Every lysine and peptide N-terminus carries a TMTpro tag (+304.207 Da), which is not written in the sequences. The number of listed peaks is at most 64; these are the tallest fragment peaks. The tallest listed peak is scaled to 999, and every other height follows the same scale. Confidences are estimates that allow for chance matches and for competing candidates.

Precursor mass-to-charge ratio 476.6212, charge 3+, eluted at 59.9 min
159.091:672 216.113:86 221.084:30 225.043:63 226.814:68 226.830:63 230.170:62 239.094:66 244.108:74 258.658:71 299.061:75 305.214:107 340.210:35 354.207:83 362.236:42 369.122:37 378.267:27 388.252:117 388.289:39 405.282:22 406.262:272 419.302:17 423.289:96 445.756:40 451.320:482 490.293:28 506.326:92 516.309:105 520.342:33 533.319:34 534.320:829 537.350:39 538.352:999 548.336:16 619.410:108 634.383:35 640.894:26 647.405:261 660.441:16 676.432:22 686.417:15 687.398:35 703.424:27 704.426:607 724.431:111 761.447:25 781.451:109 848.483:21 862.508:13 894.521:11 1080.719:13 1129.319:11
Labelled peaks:
451.320 y1 +K
538.352 y2 +S
724.431 y3 +W
781.451 y4 +G
406.262 b1 +T
534.320 b2 +Q
647.405 b3 +L
704.426 b4 +G
520.342 y2-H2O
354.207 y3-NH3++
516.309 b2-H2O
686.417 b4-H2O
687.398 b4-NH3
378.267 a1
506.326 a2
619.410 a3
676.432 a4
216.113 GW-CO internal
244.108 GW internal
159.091 immonium W
305.214 intact tag
Best match: TQLGWSK (99%)
Share of listed intensity explained: 80%
Protein's organism: Bdellovibrio bacteriovorus
Measured neutral mass: 1426.842 Da

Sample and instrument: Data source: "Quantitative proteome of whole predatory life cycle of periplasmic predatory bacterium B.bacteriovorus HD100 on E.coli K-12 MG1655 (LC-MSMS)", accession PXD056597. The sample was taken from Bdellovibrio bacteriovorus HD100. Sample conditions: strain: HD100 and K-12 MG1655; material: cell pellet; genotype: wild type; medium: Ca/HEPES buffer. Digestion: trypsin. The instrument in this experiment was Orbitrap Fusion Lumos.